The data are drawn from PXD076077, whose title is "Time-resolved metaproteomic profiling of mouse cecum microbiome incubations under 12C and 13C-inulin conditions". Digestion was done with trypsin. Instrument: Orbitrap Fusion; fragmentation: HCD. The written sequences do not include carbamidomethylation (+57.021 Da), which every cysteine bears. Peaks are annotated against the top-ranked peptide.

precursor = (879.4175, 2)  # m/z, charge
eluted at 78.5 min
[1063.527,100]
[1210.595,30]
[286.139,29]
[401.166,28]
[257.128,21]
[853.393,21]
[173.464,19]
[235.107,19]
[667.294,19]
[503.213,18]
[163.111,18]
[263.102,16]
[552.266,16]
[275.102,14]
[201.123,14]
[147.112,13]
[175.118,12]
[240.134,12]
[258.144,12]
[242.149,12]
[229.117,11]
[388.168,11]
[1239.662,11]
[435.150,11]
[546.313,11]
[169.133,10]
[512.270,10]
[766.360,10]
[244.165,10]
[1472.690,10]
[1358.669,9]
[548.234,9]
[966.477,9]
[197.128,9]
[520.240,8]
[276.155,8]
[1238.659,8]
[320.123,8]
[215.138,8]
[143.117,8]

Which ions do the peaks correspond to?
147.112	y1
276.155	y2
552.266	y4
667.294	y5
766.360	y6
853.393	y7
966.477	y8
1063.527	y9
1210.595	y10
1472.690	y12
286.139	b3
401.166	b4
548.234	b5
388.168	y3-NH3
258.144	a3
520.240	a5
201.123	int(LS)
229.117	int(ID)
235.107	int(DF-CO)
263.102	int(DF)
512.270	int(PLSVD)

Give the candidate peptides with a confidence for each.
DGIDFFPLSVDFEEK
Chance of being right: 99%